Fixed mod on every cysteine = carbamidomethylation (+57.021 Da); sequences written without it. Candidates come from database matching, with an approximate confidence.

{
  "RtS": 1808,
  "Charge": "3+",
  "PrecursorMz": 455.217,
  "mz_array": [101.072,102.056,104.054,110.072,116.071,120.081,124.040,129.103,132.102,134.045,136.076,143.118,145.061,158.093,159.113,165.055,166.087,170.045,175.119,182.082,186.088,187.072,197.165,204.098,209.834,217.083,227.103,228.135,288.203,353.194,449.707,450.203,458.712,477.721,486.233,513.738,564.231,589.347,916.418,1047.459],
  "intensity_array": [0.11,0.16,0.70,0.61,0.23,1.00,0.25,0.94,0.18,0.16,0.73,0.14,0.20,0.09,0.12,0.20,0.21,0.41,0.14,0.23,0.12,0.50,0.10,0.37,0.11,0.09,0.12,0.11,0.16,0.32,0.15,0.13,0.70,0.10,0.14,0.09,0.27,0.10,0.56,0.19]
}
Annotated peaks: 204.098 y2 +NA, 353.194 b3 +KSH, 916.418 b8, 458.712 b8 2+, 1047.459 b9 +M, 186.088 y2-H2O, 187.072 y2-NH3, 449.707 b8-H2O 2+, 450.203 b8-NH3 2+, 217.083 internal TD, 228.135 internal IN, 564.231 internal PSYTD, 104.054 imm M, 110.072 imm H, 136.076 imm Y
Suggested sequence: KSHPSYTDMINA [fairly confident, 90%]
Mods: none; Formula: C58H90N16O20S; Monoisotopic mass: 1362.6238 Da; Precursor neutral mass: 1362.629 Da; Termini: one end was not made by the enzyme; Order not shown by the fragments: K1-H3, P4-D8, N11-A12

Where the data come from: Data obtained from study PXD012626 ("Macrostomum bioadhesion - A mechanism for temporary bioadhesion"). Material from Macrostomum lignano was analysed. The protein sample was treated with Lys-N for digestion. Fragmentation by HCD; spectra measured on Q Exactive.